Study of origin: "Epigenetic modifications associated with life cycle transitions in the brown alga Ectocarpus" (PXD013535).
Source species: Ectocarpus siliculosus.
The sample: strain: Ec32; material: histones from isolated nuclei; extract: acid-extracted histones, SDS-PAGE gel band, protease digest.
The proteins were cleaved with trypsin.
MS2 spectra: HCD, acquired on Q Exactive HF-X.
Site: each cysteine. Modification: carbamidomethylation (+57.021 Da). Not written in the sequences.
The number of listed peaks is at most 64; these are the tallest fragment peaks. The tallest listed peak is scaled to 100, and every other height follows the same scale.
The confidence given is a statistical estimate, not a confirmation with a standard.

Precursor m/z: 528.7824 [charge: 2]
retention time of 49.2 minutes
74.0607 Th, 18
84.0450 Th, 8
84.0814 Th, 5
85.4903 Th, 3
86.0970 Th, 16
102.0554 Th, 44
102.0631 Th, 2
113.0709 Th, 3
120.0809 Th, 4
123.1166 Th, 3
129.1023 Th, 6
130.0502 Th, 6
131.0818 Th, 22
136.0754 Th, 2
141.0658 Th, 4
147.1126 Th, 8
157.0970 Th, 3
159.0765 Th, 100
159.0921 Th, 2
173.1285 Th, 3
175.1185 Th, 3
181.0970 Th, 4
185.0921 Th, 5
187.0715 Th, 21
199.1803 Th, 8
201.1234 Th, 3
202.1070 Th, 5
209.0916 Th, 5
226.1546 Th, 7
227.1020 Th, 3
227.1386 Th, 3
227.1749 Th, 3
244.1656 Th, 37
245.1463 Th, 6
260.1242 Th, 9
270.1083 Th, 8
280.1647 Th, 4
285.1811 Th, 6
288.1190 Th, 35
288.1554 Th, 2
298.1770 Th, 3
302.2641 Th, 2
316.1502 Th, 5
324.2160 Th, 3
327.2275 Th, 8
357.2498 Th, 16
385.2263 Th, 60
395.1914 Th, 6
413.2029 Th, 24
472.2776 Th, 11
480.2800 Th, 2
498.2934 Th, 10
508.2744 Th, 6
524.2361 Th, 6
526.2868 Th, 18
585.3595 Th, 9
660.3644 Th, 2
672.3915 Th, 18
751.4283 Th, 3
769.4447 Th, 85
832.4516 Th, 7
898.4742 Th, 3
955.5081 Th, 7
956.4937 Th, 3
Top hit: TGEPSLDLPK
Probability correct: 99%
Mods: none; Elemental formula: C46H77N11O17; Monoisotopic mass: 1055.5499 Da; Precursor error: +0.3 ppm; Share of listed intensity explained: 84%; Bonds covered: 9 of 9; Source protein: Photosystem II CP47 reaction center protein (psbB, D1J718); Location: 129-138; Organism: Ectocarpus siliculosus; Neutral mass: 1055.550 Da; Order taken from the database: none
Ions assigned:
74.0607 Th, 18 [a1]
84.0450 Th, 8 [Imm-E-18]
84.0814 Th, 5 [Imm-K-17]
85.4903 Th, 3 [n/a]
86.0970 Th, 16 [Imm-L/I]
102.0554 Th, 44 [Imm-E]
102.0631 Th, 2 [n/a]
113.0709 Th, 3 [n/a]
120.0809 Th, 4 [n/a]
123.1166 Th, 3 [n/a]
129.1023 Th, 6 [y1-18]
130.0502 Th, 6 [n/a]
131.0818 Th, 22 [a2]
136.0754 Th, 2 [n/a]
141.0658 Th, 4 [b2-18]
147.1126 Th, 8 [y1]
157.0970 Th, 3 [int. PS-28]
159.0765 Th, 100 [b2]
159.0921 Th, 2 [n/a]
173.1285 Th, 3 [int. SL-28]
175.1185 Th, 3 [n/a]
181.0970 Th, 4 [n/a]
185.0921 Th, 5 [int. PS]
187.0715 Th, 21 [int. GE]
199.1803 Th, 8 [n/a]
201.1234 Th, 3 [int. SL]
202.1070 Th, 5 [n/a]
209.0916 Th, 5 [int. EP-18]
226.1546 Th, 7 [y2-18]
227.1020 Th, 3 [int. EP]
227.1386 Th, 3 [y2-17]
227.1749 Th, 3 [n/a]
244.1656 Th, 37 [y2]
245.1463 Th, 6 [n/a]
260.1242 Th, 9 [a3]
270.1083 Th, 8 [b3-18]
280.1647 Th, 4 [int. PSL-18]
285.1811 Th, 6 [n/a]
288.1190 Th, 35 [b3]
288.1554 Th, 2 [n/a]
298.1770 Th, 3 [int. PSL]
302.2641 Th, 2 [n/a]
316.1502 Th, 5 [int. SLD]
324.2160 Th, 3 [n/a]
327.2275 Th, 8 [n/a]
357.2498 Th, 16 [y3]
385.2263 Th, 60 [y7^2+]
395.1914 Th, 6 [n/a]
413.2029 Th, 24 [int. PSLD]
472.2776 Th, 11 [y4]
480.2800 Th, 2 [n/a]
498.2934 Th, 10 [n/a]
508.2744 Th, 6 [n/a]
524.2361 Th, 6 [n/a]
526.2868 Th, 18 [int. PSLDL]
585.3595 Th, 9 [y5]
660.3644 Th, 2 [n/a]
672.3915 Th, 18 [y6]
751.4283 Th, 3 [y7-18]
769.4447 Th, 85 [y7]
832.4516 Th, 7 [n/a]
898.4742 Th, 3 [n/a]
955.5081 Th, 7 [y9]
956.4937 Th, 3 [n/a]